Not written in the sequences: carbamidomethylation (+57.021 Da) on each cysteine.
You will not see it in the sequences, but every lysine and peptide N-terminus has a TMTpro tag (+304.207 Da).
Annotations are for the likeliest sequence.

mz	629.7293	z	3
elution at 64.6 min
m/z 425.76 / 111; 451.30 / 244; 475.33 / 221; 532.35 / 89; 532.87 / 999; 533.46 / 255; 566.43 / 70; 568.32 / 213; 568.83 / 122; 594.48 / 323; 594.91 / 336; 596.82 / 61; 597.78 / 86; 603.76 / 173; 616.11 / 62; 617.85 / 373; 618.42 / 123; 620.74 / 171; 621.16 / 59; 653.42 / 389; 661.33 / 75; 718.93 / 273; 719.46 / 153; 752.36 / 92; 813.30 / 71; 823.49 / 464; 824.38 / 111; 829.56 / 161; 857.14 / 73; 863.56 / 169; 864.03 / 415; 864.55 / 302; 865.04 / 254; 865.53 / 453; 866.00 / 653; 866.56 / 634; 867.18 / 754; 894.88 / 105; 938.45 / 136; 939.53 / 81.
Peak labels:
* 532.87 = b_4^2
* 823.49 = y_5
* 653.42 = y_3
* 617.85 = b_6^2
* 718.93 = b_8^2
* 451.30 = y_1
* 475.33 = b_3^2
* 568.32 = b_5^2
* 938.45 = y_6
* 425.76 = b_2^2
* 824.38 = y_5+i
* 752.36 = y_4
* 939.53 = y_6+i
* 661.33 = b_7^2
* 566.43 = y_2
What it could be:
- KLVDAVSDK (confidence 99%)
Modifications: only the fixed ones | Share of listed intensity explained: 39% | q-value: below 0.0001 | Protein: DUF5304 domain-containing protein (KY5_2112c, A0A291Q5Q9) | Taxon: Streptomyces formicae

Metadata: Origin (species): Streptomyces formicae. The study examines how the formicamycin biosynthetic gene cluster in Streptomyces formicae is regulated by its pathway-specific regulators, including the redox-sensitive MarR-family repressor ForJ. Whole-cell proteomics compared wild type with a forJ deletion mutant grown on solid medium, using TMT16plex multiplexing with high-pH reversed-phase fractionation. Recorded for this sample: material: whole-cell biomass; medium: SFM agar; time: 5 days growth. For digestion, trypsin was used. Note that the data were acquired on Orbitrap Eclipse with CID fragmentation. MS2 resolution: low (0.5 m/z tolerance).